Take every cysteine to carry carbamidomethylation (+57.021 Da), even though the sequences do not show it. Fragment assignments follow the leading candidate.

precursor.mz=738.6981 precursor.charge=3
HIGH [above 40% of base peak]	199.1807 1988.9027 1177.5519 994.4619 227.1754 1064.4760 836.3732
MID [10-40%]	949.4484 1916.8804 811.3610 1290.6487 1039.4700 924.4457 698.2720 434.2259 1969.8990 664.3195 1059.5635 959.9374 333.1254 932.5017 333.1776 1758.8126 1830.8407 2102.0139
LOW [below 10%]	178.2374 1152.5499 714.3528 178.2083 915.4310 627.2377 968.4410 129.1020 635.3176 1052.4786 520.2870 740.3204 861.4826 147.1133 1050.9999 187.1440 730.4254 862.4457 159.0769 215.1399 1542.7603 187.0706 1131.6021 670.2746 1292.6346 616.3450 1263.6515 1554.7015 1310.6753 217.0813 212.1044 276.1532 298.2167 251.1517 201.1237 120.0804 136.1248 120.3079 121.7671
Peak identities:
147.1133  y1
276.1532  y2
333.1776  y3
434.2259  y4
664.3195  y6
836.3732  y8
949.4484  y9
1064.4760  y10
1177.5519  y11
1290.6487  y12
714.3528  y13 2+
1758.8126  y16
915.4310  y17 2+
1916.8804  y18
994.4619  y19 2+
1050.9999  y20 2+
227.1754  b2
298.2167  b3
924.4457  b9
129.1020  y1-H2O
1969.8990  y19-H2O
199.1807  a2
159.0769  int(AS)
187.0706  int(GE)
217.0813  int(SE)
251.1517  int(HI)
Leading candidate: LLASASEDHIIDIGDTETGEK (very strong, 99%)
Mods: none; Formula: C93H152N24O38; Calculated monoisotopic mass: 2213.0699 Da; Precursor error: +1.1 ppm; Share of listed intensity explained: 62%; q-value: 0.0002

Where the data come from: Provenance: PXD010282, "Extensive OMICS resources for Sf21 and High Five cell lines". Species in the dataset: Spodoptera frugiperda and Trichoplusia ni. The protease used was trypsin. Fragments with a clear isotope pattern were recalculated as singly charged ions.